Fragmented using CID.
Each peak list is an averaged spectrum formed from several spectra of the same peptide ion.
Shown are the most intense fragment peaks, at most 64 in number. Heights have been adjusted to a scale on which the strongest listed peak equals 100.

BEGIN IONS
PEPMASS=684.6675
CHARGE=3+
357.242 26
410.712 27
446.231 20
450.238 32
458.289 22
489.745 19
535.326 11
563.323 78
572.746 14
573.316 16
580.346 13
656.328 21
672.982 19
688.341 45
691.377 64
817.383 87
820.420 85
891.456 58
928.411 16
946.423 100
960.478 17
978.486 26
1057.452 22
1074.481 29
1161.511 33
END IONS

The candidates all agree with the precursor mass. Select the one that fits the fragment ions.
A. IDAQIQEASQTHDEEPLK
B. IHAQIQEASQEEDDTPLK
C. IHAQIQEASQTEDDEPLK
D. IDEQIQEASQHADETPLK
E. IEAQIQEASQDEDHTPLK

The answer is IHAQIQEASQEEDDTPLK, option B. Counting the matched b and y ions gives 1 for A, 17 for B, 13 for C, 2 for D and 2 for E.

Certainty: 0.99
Annotation: y3 357.242, b7 2+ 410.712, b8 2+ 446.231, b4 450.238, y4 458.289, b9 2+ 489.745, a5 535.326, b5 563.323, y10-NH3 2+ 572.746, y5 573.316, y6 688.341, b6 691.377, y7 817.383, b7 820.420, b8 891.456, y8-H2O 928.411, y8 946.423, b9-H2O 960.478, b9 978.486, y9-NH3 1057.452, y9 1074.481, y10 1161.511